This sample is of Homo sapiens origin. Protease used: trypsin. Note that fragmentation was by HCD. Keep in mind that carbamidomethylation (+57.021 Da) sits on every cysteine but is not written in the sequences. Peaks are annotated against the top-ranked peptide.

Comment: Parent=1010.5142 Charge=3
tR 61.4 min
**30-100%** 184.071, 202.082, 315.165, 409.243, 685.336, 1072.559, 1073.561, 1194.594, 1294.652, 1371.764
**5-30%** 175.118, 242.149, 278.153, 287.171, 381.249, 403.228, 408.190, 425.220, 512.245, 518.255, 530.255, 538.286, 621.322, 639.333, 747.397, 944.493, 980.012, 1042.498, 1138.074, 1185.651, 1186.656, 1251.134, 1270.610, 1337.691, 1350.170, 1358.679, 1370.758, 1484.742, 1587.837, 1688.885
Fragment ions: {"y1": 175.118, "y3": 403.228, "y4": 518.255, "y6": 747.397, "y9": 1072.559, "y10": 1185.651, "y12": 1370.758, "b2": 202.082, "b3": 315.165, "b5": 530.255, "b2-H2O": 184.071, "b5-H2O": 512.245, "a3": 287.171, "int. LQ": 242.149, "y9 13C": 1073.561, "y10 13C": 1186.656, "y12 13C": 1371.764}
Peptide call: (carb)-SALQSINEWAAQTTDGKLPEVTKDVER
Estimated confidence: 90%
Other contenders: none found
Modifications: carbamylation on the N-terminus
Mass error: +3.5 ppm
Intensity explained: 57%
Protein: Serpin H1 (SERPINH1, P50454)
Position in protein: 168-194
Measured neutral mass: 3028.521 Da
Order not shown by the fragments: S1-A2, Q4-S5, I6-D15, G16-K17, P19-V21, T22-K23, V25-E26